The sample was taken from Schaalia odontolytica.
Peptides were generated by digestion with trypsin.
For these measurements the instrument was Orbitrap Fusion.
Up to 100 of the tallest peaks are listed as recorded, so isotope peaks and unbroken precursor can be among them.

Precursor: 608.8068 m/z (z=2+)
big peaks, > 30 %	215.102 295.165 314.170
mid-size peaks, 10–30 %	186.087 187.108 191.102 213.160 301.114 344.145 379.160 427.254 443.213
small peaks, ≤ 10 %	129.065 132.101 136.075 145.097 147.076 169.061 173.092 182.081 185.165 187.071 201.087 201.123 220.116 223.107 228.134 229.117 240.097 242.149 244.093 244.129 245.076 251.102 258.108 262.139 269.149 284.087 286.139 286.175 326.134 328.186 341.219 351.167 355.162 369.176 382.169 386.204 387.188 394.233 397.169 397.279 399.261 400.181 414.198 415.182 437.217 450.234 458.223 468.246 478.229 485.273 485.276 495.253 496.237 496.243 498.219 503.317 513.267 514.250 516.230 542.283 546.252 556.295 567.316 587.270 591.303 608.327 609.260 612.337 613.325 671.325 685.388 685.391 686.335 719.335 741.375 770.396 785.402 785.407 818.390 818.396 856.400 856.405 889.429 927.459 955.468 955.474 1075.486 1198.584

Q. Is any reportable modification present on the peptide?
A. No reportable modification.

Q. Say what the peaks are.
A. 191.102 y_2, 262.139 y_3, 186.087 b_2, 301.114 b_3, 414.198 b_4, 513.267 b_5, 612.337 b_6, 741.375 b_7, 856.405 b_8, 955.474 b_9, 173.092 y_2-H2O, 244.129 y_3-H2O, 458.223 y_5-H2O, 587.270 y_6-H2O, 686.335 y_7-H2O, 785.402 y_8-H2O, 169.061 b_2-NH3, 284.087 b_3-NH3, 397.169 b_4-NH3, 495.253 b_5-H2O, 496.243 b_5-NH3, 386.204 a_4, 485.273 a_5, 286.139 DVA internal, 326.134 VED-H2O internal, 328.186 DIV internal, 344.145 VED internal, 387.188 DVAT internal, 415.182 EDVA internal, 427.254 DIVV internal, 443.213 VVED internal

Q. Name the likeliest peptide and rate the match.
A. GQDIVVEDVATA 0.99